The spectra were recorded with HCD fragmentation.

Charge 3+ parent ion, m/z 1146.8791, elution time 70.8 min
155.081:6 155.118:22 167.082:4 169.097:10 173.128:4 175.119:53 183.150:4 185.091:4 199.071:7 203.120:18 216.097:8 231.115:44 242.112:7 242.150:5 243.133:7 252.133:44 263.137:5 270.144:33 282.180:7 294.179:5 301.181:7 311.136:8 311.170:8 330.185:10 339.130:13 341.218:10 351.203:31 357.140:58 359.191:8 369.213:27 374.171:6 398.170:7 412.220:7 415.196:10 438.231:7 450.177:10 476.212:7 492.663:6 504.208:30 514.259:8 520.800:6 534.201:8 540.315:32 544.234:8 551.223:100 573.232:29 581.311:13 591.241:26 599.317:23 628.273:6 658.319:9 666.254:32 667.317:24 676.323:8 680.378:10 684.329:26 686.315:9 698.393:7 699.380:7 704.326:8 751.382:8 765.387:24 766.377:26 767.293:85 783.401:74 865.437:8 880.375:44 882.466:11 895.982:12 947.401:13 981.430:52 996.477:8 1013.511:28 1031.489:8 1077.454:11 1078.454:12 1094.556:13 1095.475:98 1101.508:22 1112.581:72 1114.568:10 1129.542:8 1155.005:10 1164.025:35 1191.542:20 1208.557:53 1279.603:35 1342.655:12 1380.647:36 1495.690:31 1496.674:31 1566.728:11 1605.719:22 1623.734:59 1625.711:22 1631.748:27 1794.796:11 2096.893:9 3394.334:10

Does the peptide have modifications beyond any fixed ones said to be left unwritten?
Yes. Reportable: carbamidomethylation on C31.

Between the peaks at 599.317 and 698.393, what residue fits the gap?
Subtraction gives 99.076, which matches the residue mass of valine (V) (99.068).

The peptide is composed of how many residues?
The peptide has 33 residues.

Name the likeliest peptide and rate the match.
VMVPATVSNNVPGSDFSIGADTALNTITDTC[Carbamidomethyl]DR
Estimated confidence: 99%

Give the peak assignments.
PG internal 155.081, PA internal 169.097, y1 175.119, a2 203.120, NT internal 216.097, b2 231.115, PGS internal 242.112, IGA internal 242.150, PAT-H2O internal 252.133, PAT internal 270.144, NVP internal 311.170, b3 330.185, PGSD internal 357.140, ATVS internal 359.191, VPAT internal 369.213, VSNN internal 415.196, y3 450.177, PGSDF internal 504.208, y4-NH3 534.201, y4 551.223, b6-H2O 581.311, PGSDFS internal 591.241, b6 599.317, y5 666.254, b7-H2O 680.378, b7 698.393, y6 767.293, y7 880.375, y8 981.430, b10-NH3 996.477, b10 1013.511, y9-H2O 1077.454, y9-NH3 1078.454, b11-H2O 1094.556, y9 1095.475, b11 1112.581, y22-H2O 2+ 1155.005, y22 2+ 1164.025, y10-NH3 1191.542, y10 1208.557, y11 1279.603, y12 1380.647, y13 1495.690, y14 1566.728, y15-H2O 1605.719, y15 1623.734

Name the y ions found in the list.
y1, y3, y4, y5, y6, y7, y8, y9, y10, y11, y12, y13, y14, y15 and y22.